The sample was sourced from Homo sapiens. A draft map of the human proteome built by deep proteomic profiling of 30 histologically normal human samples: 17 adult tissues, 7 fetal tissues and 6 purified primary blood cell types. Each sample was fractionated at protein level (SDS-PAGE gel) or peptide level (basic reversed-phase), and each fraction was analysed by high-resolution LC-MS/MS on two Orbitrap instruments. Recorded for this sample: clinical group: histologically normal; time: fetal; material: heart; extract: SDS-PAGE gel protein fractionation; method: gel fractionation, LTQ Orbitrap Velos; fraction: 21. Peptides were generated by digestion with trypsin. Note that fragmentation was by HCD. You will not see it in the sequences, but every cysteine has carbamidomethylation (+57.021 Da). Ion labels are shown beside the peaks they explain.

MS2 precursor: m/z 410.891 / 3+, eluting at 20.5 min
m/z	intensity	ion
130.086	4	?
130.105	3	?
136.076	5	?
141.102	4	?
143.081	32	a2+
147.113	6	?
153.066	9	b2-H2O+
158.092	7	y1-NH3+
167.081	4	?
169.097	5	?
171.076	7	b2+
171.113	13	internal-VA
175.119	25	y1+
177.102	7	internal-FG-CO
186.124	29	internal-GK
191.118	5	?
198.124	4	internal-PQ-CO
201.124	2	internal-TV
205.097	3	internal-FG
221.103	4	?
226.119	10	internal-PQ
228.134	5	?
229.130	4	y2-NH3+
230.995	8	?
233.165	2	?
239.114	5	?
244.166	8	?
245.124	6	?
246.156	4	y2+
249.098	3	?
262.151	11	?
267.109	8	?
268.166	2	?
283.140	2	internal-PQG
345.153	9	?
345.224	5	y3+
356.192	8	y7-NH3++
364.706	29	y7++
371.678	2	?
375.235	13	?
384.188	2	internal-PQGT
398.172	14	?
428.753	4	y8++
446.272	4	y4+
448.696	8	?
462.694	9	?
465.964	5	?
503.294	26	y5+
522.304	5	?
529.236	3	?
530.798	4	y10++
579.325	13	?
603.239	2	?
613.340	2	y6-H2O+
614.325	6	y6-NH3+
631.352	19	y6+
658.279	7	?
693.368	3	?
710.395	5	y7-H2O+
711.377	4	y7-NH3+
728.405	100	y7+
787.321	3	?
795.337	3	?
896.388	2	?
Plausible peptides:
1) [Acetyl]-GAFGKPQGTVAR	99%
Modified residues: acetylation on the N-terminus
Cleavages seen: 9 of 11
Precursor neutral mass: 1229.651 Da
Order not fixed by the main ion series: G1-A2, F3-G4